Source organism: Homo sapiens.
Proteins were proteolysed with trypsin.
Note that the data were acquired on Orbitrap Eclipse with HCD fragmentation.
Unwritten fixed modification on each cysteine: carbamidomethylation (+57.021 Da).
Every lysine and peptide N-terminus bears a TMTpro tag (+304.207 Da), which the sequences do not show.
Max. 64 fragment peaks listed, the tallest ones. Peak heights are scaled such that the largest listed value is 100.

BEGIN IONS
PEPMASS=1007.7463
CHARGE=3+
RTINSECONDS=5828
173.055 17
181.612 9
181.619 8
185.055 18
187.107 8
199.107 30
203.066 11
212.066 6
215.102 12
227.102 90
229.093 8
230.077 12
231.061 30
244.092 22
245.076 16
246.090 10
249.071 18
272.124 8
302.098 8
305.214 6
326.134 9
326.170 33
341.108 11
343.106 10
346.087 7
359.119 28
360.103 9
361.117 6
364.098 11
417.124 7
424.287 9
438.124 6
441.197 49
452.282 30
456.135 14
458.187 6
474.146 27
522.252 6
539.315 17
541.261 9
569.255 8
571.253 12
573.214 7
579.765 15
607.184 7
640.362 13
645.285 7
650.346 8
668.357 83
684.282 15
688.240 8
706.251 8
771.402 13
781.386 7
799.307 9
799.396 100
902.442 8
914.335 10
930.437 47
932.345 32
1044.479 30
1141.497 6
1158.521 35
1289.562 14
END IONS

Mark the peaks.
249.07 y2+, 364.10 y3+, 607.18 y6+, 706.25 y7+, 932.35 y9+, 452.28 b1+, 539.32 b2+, 668.36 b3+, 799.40 b4+, 930.44 b5+, 1044.48 b6+, 1158.52 b7+, 1289.56 b8+, 231.06 y2-H2O+, 346.09 y3-H2O+, 417.12 y4-H2O+, 474.15 y5-H2O+, 688.24 y7-H2O+, 914.34 y9-H2O+, 650.35 b3-H2O+, 781.39 b4-H2O+, 1141.50 b7-NH3+, 424.29 a1+, 640.36 a3+, 771.40 a4+, 902.44 a5+, 173.06 int GD, 187.11 int DV-CO, 199.11 int PE-CO, 215.10 int DV, 227.10 int PE, 229.09 int NN, 230.08 int GGD, 244.09 int DGA, 245.08 int DE, 246.09 int MN, 272.12 int VDG, 302.10 int GDE, 326.17 int DLP, 359.12 int GGDE, 360.10 int DED, 361.12 int MGGD, 441.20 int PEVD, 569.26 int PEVDGA, 305.21 cleaved tag

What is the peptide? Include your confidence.
FSEMMNNMGGDEDVDLPEVDGADDD (0.99)

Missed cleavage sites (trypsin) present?
No missed cleavages.

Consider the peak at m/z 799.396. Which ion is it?
You are looking at b4+ at m/z 799.396, which corresponds to the first 4 residues (FSEM), charge 1+.

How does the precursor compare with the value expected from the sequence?
The m/z calculates to 1007.7463, so the error is 0.0 ppm.